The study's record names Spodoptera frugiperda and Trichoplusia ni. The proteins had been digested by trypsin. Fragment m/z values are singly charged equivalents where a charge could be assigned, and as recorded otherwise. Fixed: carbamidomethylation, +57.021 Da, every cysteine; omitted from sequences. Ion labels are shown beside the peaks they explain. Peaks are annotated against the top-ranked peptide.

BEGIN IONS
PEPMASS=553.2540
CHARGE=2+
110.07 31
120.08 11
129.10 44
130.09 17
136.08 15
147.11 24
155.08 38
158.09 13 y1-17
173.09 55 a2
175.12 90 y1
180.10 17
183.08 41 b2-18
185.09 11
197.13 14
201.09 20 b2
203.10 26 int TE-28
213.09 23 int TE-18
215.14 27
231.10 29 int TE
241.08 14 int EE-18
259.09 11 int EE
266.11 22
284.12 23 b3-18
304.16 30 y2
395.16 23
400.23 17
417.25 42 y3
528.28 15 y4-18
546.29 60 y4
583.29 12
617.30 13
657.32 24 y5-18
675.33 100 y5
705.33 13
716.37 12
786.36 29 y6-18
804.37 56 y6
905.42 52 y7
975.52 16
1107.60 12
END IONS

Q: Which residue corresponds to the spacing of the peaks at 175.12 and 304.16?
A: Here the gap is 129.04, a match for glutamate (E) with its residue mass of 129.04.

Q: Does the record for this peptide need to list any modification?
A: No reportable modification.

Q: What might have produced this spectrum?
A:
- EATEEELER (0.99)

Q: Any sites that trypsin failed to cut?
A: No missed sites.